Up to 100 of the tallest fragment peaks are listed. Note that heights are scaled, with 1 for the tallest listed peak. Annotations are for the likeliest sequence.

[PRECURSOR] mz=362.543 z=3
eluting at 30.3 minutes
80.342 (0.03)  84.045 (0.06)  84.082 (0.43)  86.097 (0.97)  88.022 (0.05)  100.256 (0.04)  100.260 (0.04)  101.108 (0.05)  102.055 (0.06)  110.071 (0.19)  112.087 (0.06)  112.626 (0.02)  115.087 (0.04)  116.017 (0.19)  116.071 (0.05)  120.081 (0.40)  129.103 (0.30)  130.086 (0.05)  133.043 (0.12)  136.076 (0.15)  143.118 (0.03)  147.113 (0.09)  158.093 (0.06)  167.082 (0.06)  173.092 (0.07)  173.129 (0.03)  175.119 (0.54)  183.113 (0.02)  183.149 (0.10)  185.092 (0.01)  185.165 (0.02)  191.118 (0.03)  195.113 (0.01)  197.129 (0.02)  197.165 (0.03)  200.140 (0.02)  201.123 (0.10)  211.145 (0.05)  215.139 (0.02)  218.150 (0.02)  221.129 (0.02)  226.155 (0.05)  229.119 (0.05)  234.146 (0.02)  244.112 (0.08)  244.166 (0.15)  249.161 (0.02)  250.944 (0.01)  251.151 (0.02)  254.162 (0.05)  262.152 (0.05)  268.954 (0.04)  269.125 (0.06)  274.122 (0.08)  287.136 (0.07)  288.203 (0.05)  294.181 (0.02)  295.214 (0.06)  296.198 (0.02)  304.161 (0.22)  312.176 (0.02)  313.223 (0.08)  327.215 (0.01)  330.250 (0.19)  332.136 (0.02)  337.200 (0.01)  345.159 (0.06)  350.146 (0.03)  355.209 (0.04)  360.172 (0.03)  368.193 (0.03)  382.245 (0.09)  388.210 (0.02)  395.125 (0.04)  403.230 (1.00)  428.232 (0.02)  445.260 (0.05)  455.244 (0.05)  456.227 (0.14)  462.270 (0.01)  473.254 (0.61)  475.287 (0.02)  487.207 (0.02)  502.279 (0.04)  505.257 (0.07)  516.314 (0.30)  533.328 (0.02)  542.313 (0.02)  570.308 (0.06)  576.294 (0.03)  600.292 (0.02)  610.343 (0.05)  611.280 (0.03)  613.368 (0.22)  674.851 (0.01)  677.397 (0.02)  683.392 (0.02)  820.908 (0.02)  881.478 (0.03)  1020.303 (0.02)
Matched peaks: y1 (175.12), y2 (304.16), y3 (403.23), y4 (516.31), y5 (613.37), b2 (200.14), b3 (313.22), b4 (473.25), b5 (570.31), b6 (683.39), y1-NH3 (158.09), y2-NH3 (287.14), b2-NH3 (183.11), b3-H2O (295.21), b3-NH3 (296.20), b4-H2O (455.24), b4-NH3 (456.23), a1 (101.11), a4 (445.26), a5 (542.31), int PL-CO (183.15), int VE-CO (201.12), int PL (211.15), int VE (229.12), int LC(+57.02) (274.12), int ALC(+57.02) (345.16), imm E-H2O (84.05), imm K-NH3 (84.08), imm L/I (86.10), imm E (102.06), imm R-NH3 (112.09), imm C(cam) (133.04)
Potential peptides:
1. KALC(+57.02)PLVER (firm, 99%)
PTMs: carbamidomethylation on C4; Matched intensity: 61%; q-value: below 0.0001; Protein's organism: Schistosoma mansoni; Observed mass: 1084.607 Da; Residues the ladder does not order: K1-A2

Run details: Material from Schistosoma mansoni was analysed. Cleavage enzyme: trypsin.